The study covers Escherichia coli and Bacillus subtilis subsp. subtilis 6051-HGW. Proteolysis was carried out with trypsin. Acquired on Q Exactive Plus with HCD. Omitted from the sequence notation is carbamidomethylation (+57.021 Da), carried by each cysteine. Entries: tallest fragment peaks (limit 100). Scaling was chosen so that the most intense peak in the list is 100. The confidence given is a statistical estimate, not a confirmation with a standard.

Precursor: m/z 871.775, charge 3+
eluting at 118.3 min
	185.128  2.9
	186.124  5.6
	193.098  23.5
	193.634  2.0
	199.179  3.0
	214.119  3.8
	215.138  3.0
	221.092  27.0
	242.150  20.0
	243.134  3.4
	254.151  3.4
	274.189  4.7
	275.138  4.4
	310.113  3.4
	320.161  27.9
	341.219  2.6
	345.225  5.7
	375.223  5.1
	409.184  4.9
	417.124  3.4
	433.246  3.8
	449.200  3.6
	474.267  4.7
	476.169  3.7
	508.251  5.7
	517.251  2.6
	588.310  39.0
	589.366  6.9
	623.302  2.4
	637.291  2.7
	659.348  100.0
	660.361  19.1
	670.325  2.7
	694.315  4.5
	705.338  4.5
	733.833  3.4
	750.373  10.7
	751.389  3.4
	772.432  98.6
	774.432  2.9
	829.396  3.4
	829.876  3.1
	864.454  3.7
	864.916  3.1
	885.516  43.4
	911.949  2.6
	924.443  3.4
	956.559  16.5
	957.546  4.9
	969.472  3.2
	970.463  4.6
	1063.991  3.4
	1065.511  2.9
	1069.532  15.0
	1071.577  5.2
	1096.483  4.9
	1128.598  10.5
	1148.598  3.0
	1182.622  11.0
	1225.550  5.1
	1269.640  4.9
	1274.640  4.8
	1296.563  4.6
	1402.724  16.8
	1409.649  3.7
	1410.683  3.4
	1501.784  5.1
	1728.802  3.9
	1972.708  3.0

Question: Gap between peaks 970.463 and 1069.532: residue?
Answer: The gap amounts to 99.069; the matching residue is valine (V) at residue mass 99.068.

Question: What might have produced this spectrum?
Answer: GYVLEN[+0.9840]GHVVLSDTGDALLANEAVR
Est. probability: 90%

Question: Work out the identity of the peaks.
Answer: 659.348 is y6, 772.432 is y7, 885.516 is y8, 588.310 is y5, 320.161 is b3, 221.092 is b2, 193.098 is a2, 956.559 is y9, 1069.532 is b10, 1182.622 is b11, 1128.598 is y11, 345.225 is y3, 1071.577 is y10, 409.184 is internal N[+0.9840]GHV, 1269.640 is b12, 474.267 is y4, 274.189 is y2, 970.463 is b9, 1728.802 is b17, 433.246 is b4, 829.396 is b16++, 243.134 is internal LE, 310.113 is internal N[+0.9840]GH, 969.472 is b19-NH3++, 864.916 is b17++, 215.138 is internal LE-CO, 185.128 is internal AL

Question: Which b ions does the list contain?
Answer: b2, b3, b4, b9, b10, b11, b12, b16 and b17.

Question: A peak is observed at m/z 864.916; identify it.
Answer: Peak at m/z 864.916, assigned b17++: the first 17 residues (GYVLENGHVVLSDTGDA), charge 2+.